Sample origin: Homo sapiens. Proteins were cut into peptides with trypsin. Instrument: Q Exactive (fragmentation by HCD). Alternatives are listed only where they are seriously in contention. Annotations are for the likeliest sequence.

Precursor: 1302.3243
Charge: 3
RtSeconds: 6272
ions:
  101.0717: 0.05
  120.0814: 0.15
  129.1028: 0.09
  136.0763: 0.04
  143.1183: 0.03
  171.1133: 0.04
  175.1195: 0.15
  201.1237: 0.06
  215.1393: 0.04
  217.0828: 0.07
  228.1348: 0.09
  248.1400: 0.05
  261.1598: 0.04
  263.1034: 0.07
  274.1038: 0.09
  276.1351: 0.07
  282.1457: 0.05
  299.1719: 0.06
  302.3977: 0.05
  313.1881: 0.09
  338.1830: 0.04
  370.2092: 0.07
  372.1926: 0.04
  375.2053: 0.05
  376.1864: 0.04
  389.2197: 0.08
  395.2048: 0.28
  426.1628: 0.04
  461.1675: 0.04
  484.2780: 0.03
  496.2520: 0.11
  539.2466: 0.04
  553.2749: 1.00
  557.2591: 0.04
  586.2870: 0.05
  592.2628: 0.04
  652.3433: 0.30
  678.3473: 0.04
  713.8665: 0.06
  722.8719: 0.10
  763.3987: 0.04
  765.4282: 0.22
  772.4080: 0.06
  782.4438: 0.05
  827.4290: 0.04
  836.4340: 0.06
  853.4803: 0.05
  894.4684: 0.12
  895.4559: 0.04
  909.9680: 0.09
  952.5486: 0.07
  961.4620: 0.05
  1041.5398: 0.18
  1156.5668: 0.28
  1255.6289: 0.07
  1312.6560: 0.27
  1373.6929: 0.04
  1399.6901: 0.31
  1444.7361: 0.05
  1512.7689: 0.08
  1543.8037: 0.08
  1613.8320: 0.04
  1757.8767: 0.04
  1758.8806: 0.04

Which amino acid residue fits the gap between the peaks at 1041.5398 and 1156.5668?
Peak-to-peak difference 115.0270; matches aspartate (D), residue mass 115.0269.

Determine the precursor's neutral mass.
Multiplying (m/z − 1.00728) by 3 gives a neutral mass of 3903.951 Da.

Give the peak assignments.
y5 at 553.27, y13 at 1399.69, y6 at 652.34, y10 at 1156.57, y3 at 395.20, y12 at 1312.66, y7 at 765.43, y9 at 1041.54, y1 at 175.12, immonium F at 120.08, y8 at 894.47, y4 at 496.25, b14^2 at 722.87, SEG internal at 274.10, b17^2 at 909.97, VQ internal at 228.13, PSK internal at 313.19, QFL internal at 389.22, y14 at 1512.77, b15 at 1543.80, GPSK internal at 370.21, b2 at 263.10, SE internal at 217.08, QF internal at 276.14, y11 at 1255.63, LS internal at 201.12, AVQ internal at 299.17, b14-H2O^2 at 713.87, b15^2 at 772.41, b16^2 at 836.43, b14 at 1444.74, immonium Q at 101.07, b9 at 961.46, QF-CO internal at 248.14, VQF internal at 375.21, y17 isotope at 1758.88, AV internal at 171.11, y2 at 338.18, b5 at 592.26, b3 at 376.19, y15 at 1613.83, FL internal at 261.16, TL internal at 215.14, b13 at 1373.69, b16-H2O^2 at 827.43, b15-H2O^2 at 763.40, immonium Y at 136.08, b13-H2O^2 at 678.35, y17 at 1757.88, PTTLA internal at 484.28, AV-CO internal at 143.12

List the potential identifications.
FDLSEGPSKPTTLAVQFLSEGSTLSGVDFELVGTGYR
Match confidence: very high
Other contenders: none

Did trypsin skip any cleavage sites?
No, none.

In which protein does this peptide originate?
F-BAR domain only protein 2 (FCHO2, Q0JRZ9), residues 757 to 793.